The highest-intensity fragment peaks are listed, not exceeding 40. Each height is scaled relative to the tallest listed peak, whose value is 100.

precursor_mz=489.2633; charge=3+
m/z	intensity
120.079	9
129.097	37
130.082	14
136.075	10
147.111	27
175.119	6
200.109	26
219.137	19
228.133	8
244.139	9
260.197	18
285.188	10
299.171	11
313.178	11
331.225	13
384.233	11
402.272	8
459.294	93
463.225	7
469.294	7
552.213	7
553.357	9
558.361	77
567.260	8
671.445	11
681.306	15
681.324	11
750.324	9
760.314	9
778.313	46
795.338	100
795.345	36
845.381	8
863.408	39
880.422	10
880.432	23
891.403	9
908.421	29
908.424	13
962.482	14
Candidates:
* KDHGEGGNIVGAALK [99%]
Modifications: none | Calculated monoisotopic mass: 1464.7685 Da | Mass error: -0.3 ppm | Share of listed intensity explained: 55% | Bond coverage: 6 of 14 | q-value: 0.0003
Assignments:
- b8, 795.338
- y5, 459.294
- y6, 558.361
- b8-17, 778.313
- b9, 908.421
- y1, 147.111
- a9, 880.432
- y2, 260.197
- int. VGAA, 299.171
- y7, 671.445
- b9-17, 891.403
- int. NI, 228.133
- y4, 402.272

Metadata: Protease: trypsin.